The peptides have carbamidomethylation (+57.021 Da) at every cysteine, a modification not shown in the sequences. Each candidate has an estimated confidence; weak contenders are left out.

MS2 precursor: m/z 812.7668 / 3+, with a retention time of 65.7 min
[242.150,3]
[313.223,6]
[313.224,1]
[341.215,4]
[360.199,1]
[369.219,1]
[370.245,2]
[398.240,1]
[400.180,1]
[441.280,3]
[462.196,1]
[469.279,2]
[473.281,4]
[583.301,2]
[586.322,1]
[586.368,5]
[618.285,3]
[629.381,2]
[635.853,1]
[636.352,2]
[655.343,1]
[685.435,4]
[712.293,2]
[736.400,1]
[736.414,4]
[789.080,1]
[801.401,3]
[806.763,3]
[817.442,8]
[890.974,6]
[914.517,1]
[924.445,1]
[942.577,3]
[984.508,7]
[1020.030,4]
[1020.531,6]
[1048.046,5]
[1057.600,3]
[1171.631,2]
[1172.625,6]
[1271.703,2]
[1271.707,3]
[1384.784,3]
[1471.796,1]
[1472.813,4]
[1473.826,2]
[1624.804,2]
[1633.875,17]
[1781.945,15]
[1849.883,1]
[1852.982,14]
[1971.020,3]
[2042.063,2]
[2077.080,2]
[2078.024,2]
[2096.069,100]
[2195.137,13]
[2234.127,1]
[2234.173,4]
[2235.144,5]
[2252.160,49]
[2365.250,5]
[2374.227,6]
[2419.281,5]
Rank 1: ALGVGADAFYSLVDN(deam)EKVIIQGR (99%)
Mods: deamidation on N15
Elemental formula: C109H174N28O35
Monoisotopic mass: 2435.2696 Da
Error: +3.7 ppm
Intensity explained: 74%
Cleavages seen: 18 of 22
Taxon: Chryseobacterium nematophagum
Peak annotations: 360.199 y3; 473.281 y4; 586.368 y5; 685.435 y6; 942.577 y8; 1057.600 y9; 1172.625 y10; 1271.703 y11; 636.352 y11++; 1384.784 y12; 1471.796 y13; 736.414 y13++; 1781.945 y15; 1852.982 y16; 984.508 y17++; 1020.030 y18++; 2096.069 y19; 2195.137 y20; 2252.160 y21; 2365.250 y22; 242.150 b3; 341.215 b4; 398.240 b5; 469.279 b6; 655.343 b8; 2077.080 b20; 2234.127 y21-H2O; 2235.144 y21-NH3; 313.224 a4; 370.245 a5; 441.280 a6; 806.763 precursor-H2O+++; 1020.531 y18++ isotope

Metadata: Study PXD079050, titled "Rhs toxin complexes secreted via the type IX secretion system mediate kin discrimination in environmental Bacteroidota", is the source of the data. The biological source of the sample is Chryseobacterium nematophagum. Conditions of this sample: material: culture supernatant (secreted proteins); genotype: wild type; time: overnight culture; extract: TCA precipitation. Digestion: trypsin. Measured on timsTOF HT.